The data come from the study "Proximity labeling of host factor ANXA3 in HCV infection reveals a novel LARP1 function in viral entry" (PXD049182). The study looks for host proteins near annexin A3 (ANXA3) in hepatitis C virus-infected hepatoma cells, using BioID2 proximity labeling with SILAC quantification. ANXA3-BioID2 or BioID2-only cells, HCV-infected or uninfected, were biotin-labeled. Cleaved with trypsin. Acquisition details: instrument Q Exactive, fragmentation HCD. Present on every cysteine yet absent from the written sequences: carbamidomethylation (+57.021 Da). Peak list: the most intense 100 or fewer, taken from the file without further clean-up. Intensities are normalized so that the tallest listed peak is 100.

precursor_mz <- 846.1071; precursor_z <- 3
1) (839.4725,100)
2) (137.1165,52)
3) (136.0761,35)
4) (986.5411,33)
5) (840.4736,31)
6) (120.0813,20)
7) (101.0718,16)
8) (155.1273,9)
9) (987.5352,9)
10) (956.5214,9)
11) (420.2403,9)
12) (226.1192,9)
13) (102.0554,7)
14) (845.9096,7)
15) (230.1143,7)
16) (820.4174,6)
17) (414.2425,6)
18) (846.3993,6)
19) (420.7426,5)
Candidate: K(+8)TPQGPPEIYSDTQFPSLQSTAK(+8)
Confidence: 60%
Peak identities: 155.1273 is y1 | 414.2425 is y4 | 839.4725 is y8 | 420.2403 is y8++ | 986.5411 is y9 | 956.5214 is b9 | 137.1165 is y1-H2O | 226.1192 is int PQ | 230.1143 is int TQ | 101.0718 is imm Q | 102.0554 is imm E | 120.0813 is imm F | 136.0761 is imm Y | 420.7426 is y8++ iso1 | 840.4736 is y8 iso1